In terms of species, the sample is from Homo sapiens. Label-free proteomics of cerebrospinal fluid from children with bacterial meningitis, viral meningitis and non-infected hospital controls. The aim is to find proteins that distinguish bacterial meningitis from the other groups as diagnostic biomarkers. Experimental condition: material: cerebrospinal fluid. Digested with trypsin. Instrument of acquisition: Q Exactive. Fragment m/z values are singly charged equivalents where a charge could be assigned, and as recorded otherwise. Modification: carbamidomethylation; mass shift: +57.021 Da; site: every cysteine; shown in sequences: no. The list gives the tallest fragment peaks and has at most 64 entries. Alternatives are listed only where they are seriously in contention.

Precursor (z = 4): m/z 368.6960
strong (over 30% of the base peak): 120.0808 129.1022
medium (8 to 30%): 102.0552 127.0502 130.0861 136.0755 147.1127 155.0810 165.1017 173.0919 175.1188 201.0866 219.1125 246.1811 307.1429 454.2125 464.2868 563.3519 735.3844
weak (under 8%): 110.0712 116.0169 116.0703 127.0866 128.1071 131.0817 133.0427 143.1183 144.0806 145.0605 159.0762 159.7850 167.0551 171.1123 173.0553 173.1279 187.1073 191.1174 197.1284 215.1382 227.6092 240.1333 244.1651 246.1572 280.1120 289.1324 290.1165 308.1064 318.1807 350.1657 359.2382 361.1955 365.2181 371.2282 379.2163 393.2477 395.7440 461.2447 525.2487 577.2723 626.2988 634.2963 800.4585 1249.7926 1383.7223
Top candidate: AELKEKFTAFCK
Reliability: 0.99
Formula: C67H106N16O19S
Taxon: Homo sapiens
Neutral mass: 1470.755 Da
Explained peaks: y1 at 147.1127 | y2 at 307.1429 | y3 at 454.2125 | y3++ at 227.6092 | y4 at 525.2487 | y5 at 626.2988 | b2 at 201.0866 | y1-H2O at 129.1022 | y1-NH3 at 130.0861 | y2-H2O at 289.1324 | y2-NH3 at 290.1165 | a2 at 173.0919 | int AF-CO at 191.1174 | int AF at 219.1125 | int FC-CO at 280.1120 | int FC at 308.1064 | int ELK at 371.2282 | immonium E at 102.0552 | immonium F at 120.0808 | immonium C(cam) at 133.0427